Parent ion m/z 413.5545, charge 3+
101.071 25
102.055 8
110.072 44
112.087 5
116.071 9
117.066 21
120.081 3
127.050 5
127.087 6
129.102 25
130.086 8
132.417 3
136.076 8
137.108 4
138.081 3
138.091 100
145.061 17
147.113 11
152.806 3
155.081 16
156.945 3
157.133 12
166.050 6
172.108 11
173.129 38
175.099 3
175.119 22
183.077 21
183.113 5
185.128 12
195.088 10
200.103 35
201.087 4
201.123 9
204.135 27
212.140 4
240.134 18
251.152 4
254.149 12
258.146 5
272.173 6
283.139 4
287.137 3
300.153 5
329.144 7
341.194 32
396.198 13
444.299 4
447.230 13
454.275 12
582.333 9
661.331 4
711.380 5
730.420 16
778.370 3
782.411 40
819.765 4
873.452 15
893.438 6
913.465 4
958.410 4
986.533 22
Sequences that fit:
1. GSIAQAEQLHGK	99%
Formula: C52H87N17O18; Theoretical neutral mass: 1237.6415 Da; Matched intensity: 41%; Bonds covered: 9 of 11; Organism: Bacillus subtilis; Residues the ladder does not order: G1-S2, A4-Q5
Peaks accounted for: 101.07 (immonium Q), 102.06 (immonium E), 110.07 (immonium H), 117.07 (a(2)), 127.05 (b(2)-H2O), 129.10 (y(1)-H2O), 130.09 (y(1)-NH3), 145.06 (b(2)), 147.11 (y(1)), 204.14 (y(2)), 240.13 (b(3)-H2O), 258.15 (b(3)), 329.14 (int QAE), 341.19 (y(3)), 447.23 (y(8)-NH3++), 454.28 (y(4)), 582.33 (y(5)), 711.38 (y(6)), 782.41 (y(7)), 893.44 (y(8)-NH3)

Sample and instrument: The material is from Bacillus subtilis subsp. subtilis str. 168. Recorded for this sample: strain: 168. Digested with trypsin. Spectrometer: Q Exactive.